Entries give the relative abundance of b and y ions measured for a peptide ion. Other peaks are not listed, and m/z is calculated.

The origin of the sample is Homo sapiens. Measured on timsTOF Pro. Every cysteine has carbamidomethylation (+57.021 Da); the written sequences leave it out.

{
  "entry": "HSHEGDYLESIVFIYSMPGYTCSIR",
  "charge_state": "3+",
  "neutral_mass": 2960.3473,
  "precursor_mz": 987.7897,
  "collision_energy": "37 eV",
  "peaks": [[477.229, 0.59, "y8^2"], [491.200, 0.49, "b4"], [535.266, 0.38, "y4"], [542.749, 0.43, "y9^2"], [578.239, 0.47, "b10^2"], [634.781, 1.00, "b11^2"], [636.313, 0.50, "y5"], [663.248, 0.39, "b6"], [684.315, 0.53, "b12^2"], [757.849, 0.46, "b13^2"], [799.377, 0.29, "y6"], [814.391, 0.50, "b14^2"], [826.311, 0.40, "b7"], [895.923, 0.23, "b15^2"], [939.396, 0.26, "b8"], [939.439, 0.39, "b16^2"], [953.451, 0.68, "y8"], [1004.959, 0.52, "b17^2"], [1084.491, 0.22, "y9"], [1155.470, 0.32, "b10"], [1171.523, 0.30, "y10"], [1214.052, 0.19, "b21^2"], [1334.587, 0.38, "y11"], [1447.671, 0.16, "y12"]]
}

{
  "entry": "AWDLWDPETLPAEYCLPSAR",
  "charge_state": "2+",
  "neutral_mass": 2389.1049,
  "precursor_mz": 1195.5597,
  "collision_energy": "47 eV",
  "peaks": [[373.151, 0.87, "b3"], [430.241, 0.93, "y4"], [486.235, 0.62, "b4"], [543.325, 0.45, "y5"], [672.314, 0.93, "b5"], [703.356, 0.56, "y6"], [787.341, 0.45, "b6"], [866.419, 0.40, "y7"], [1013.436, 0.59, "b8"], [1163.551, 1.00, "y10"], [1227.568, 0.49, "b10"], [1324.621, 0.23, "b11"], [1377.683, 0.45, "y12"], [1506.726, 0.33, "y13"]]
}

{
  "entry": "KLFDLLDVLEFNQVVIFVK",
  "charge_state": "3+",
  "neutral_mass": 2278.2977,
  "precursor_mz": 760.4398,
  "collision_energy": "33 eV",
  "peaks": [[423.242, 0.06, "b7^2"], [506.334, 0.57, "y4"], [529.318, 0.14, "b9^2"], [547.324, 0.69, "y9^2"], [605.402, 0.54, "y5"], [704.471, 0.74, "y6"], [724.395, 0.33, "b12^2"], [730.450, 0.16, "b6"], [775.435, 1.00, "y13^2"], [832.529, 0.36, "y7"], [837.959, 0.78, "b14^2"], [845.477, 0.38, "b7"], [944.545, 0.47, "b8"], [946.572, 0.51, "y8"], [1057.629, 0.65, "b9"], [1093.641, 0.45, "y9"], [1186.672, 0.06, "b10"], [1222.683, 0.48, "y10"], [1333.740, 0.57, "b11"]]
}

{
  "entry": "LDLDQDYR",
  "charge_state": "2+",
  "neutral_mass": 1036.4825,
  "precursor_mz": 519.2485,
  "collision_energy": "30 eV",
  "peaks": [[338.182, 0.71, "y2"], [453.209, 0.69, "y3"], [457.229, 0.75, "b4"], [581.268, 0.75, "y4"], [696.295, 0.63, "y5"], [809.379, 0.81, "y6"], [863.378, 0.41, "b7"], [924.406, 1.00, "y7"]]
}

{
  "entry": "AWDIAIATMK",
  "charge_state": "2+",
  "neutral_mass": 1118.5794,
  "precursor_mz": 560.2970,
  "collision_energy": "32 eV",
  "peaks": [[258.124, 0.43, "b2"], [278.153, 0.34, "y2"], [373.151, 0.28, "b3"], [379.201, 1.00, "y3"], [450.238, 0.37, "y4"], [557.272, 0.23, "b5"], [563.322, 0.43, "y5"], [634.359, 0.54, "y6"], [747.443, 0.35, "y7"], [862.470, 0.86, "y8"]]
}

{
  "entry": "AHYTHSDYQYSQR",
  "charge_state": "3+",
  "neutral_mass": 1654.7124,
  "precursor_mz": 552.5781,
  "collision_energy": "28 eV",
  "peaks": [[277.140, 1.00, "y4^2"], [372.167, 0.28, "b3"], [390.210, 0.56, "y3"], [406.670, 0.62, "b7^2"], [473.214, 0.34, "b4"], [552.231, 0.35, "b9^2"], [553.273, 0.74, "y4"], [592.260, 0.42, "y9^2"], [681.331, 0.97, "y5"], [697.305, 0.38, "b6"], [724.315, 0.36, "y11^2"], [741.308, 0.32, "b12^2"], [812.332, 0.49, "b7"], [844.395, 0.24, "y6"], [959.422, 0.24, "y7"], [975.396, 0.35, "b8"], [1046.454, 0.28, "y8"], [1183.513, 0.28, "y9"]]
}

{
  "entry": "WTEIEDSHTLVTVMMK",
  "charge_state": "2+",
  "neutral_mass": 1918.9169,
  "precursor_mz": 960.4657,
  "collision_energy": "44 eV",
  "peaks": [[409.194, 0.92, "y3"], [417.177, 1.00, "b3"], [508.262, 0.75, "y4"], [609.310, 0.99, "y5"], [708.378, 0.88, "y6"], [774.330, 0.80, "b6"], [821.462, 0.76, "y7"], [861.362, 0.53, "b7"], [922.510, 0.48, "y8"], [998.421, 0.51, "b8"], [1099.469, 0.59, "b9"], [1146.601, 0.65, "y10"], [1212.553, 0.50, "b10"], [1261.628, 0.70, "y11"], [1311.622, 0.45, "b11"], [1390.671, 0.48, "y12"], [1511.738, 0.66, "b13"], [1642.778, 0.70, "b14"]]
}